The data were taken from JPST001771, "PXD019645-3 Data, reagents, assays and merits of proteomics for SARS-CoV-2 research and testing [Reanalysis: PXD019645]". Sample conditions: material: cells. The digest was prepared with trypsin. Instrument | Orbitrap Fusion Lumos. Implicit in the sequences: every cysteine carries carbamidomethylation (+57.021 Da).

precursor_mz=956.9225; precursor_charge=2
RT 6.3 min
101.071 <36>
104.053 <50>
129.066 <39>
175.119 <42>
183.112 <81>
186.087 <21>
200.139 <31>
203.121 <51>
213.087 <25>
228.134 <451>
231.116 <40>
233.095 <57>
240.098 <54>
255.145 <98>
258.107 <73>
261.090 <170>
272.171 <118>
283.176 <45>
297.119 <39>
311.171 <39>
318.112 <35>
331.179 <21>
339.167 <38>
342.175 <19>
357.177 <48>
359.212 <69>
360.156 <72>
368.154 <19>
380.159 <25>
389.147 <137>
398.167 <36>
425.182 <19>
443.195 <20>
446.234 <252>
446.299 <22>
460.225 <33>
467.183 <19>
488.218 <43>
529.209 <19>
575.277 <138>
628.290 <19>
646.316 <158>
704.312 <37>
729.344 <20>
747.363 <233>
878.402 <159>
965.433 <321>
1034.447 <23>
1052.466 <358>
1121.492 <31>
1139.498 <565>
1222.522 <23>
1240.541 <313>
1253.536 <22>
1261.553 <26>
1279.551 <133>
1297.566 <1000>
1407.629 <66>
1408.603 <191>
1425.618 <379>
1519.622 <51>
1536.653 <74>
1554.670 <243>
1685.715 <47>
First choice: GAVMEQGTSSSMTAESSPR 99%
Mods: none; Chemical formula: C74H125N23O32S2; Theoretical neutral mass: 1911.8302 Da; Matched intensity: 84%; Bonds covered: 15 of 18; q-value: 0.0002
Fragment ions:
101.071  a2
104.053  M immonium
129.066  b2
175.119  y1
186.087  internal QG
200.139  a3
203.121  internal VM-CO
228.134  b3
231.116  internal VM
233.095  internal MT
240.098  internal EQ-H2O
255.145  y2-NH3
258.107  internal EQ
261.090  internal ME
272.171  y2
342.175  y3-NH3
360.156  internal VME
389.147  internal MEQ
446.234  y4
460.225  a5
488.218  b5
575.277  y5
646.316  y6
704.312  y14-H2O++
729.344  y7-H2O
747.363  y7
878.402  y8
965.433  y9
1034.447  y10-H2O
1052.466  y10
1121.492  y11-H2O
1139.498  y11
1240.541  y12
1279.551  y13-H2O
1297.566  y13
1408.603  y14-NH3
1425.618  y14
1685.715  y16